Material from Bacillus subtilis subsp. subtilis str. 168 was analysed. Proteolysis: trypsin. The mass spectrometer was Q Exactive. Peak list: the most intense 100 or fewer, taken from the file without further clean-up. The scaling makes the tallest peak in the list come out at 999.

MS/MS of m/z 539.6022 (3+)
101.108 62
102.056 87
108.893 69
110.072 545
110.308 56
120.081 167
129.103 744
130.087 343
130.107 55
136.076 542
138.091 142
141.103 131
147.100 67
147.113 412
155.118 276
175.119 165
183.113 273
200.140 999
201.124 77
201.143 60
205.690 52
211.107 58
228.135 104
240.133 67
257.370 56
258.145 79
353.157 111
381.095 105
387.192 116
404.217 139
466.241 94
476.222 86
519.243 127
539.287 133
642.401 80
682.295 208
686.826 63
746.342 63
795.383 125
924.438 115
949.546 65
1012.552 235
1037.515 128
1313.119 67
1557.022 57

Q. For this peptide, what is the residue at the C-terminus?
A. Lysine, K.

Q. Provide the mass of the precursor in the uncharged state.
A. The m/z less the proton mass (1.00728), all multiplied by 3, is 1615.785 Da.

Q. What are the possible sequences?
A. NINTHLELYDQEK
Match probability: 99%

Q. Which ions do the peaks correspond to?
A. a2+ = 200.140, y1-H2O+ = 129.103, imm H = 110.072, imm Y = 136.076, y1+ = 147.113, y1-NH3+ = 130.087, y5+ = 682.295, y3+ = 404.217, y8+ = 1037.515, y4+ = 519.243, y6+ = 795.383, y3-NH3+ = 387.192, y7+ = 924.438, internal NTH = 353.157, b2+ = 228.135, internal INTH = 466.241, imm E = 102.056, y2-H2O+ = 258.145, y11-NH3++ = 686.826, imm K = 101.108, a2+ M+1 = 201.143, b2-NH3+ = 211.107, y1-H2O+ M+1 = 130.107

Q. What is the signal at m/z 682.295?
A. Ion y5+ is the peak at m/z 682.295: the last 5 residues (YDQEK), charge 1+.

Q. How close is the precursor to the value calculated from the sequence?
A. Compared with the calculated m/z (539.6020), the error amounts to +0.4 ppm.

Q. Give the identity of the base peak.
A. That peak, m/z 200.140, is a2+: the first 2 residues (NI), charge 1+, minus CO.

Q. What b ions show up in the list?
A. b2.